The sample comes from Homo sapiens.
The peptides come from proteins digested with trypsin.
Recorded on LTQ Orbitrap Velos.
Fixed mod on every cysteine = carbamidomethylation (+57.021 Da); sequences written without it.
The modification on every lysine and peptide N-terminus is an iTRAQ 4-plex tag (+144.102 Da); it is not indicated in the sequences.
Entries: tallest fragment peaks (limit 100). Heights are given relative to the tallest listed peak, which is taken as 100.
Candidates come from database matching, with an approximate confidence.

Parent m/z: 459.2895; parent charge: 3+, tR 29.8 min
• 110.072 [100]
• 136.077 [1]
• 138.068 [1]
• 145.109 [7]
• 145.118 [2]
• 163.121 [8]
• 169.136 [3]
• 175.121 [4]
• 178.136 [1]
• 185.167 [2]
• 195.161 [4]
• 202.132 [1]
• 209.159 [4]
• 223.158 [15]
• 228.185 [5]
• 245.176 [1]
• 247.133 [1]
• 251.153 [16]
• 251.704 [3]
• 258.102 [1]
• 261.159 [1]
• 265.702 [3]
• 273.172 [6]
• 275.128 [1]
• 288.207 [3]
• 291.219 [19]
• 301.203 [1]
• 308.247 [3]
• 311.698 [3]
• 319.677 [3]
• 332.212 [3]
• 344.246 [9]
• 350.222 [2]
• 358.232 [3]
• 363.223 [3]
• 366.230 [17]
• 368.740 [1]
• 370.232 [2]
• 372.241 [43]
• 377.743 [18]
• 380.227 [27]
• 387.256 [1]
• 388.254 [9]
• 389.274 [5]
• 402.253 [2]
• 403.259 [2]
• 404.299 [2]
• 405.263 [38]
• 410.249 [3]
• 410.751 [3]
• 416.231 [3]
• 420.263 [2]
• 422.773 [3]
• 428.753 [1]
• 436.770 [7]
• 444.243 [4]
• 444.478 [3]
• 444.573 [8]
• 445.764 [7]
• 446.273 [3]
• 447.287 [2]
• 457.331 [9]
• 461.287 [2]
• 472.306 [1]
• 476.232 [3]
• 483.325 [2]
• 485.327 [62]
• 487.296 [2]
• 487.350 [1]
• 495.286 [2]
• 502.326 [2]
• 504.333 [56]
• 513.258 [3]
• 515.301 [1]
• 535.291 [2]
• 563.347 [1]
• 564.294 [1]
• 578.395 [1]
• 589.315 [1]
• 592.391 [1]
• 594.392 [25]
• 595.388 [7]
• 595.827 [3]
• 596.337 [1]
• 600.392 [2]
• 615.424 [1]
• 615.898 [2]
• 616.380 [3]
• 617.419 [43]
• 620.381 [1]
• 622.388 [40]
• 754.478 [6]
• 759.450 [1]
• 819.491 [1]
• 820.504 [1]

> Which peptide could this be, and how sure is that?
GAVLHHLVNK (99%)

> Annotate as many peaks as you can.
  110.07 imm H
  145.11 tag ion
  202.13 b1
  223.16 internal-LH-CO
  245.18 a2
  247.13 internal-HH-CO
  251.15 internal-LH
  273.17 b2
  275.13 internal-HH
  291.22 y1
  311.70 b5 2+
  344.25 a3
  350.22 internal-VLH
  372.24 b3
  377.74 y5 2+
  380.23 b6 2+
  387.26 y2-H2O
  405.26 y2
  436.77 b7 2+
  446.27 y6 2+
  457.33 a4
  485.33 b4
  504.33 y3
  594.39 a5
  595.39 a5 iso1
  600.39 y4-NH3
  617.42 y4
  622.39 b5
  754.48 y5
  759.45 b6

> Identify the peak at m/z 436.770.
mz=436.770; ion=b7 2+; description=the first 7 residues (GAVLHHL), charge 2+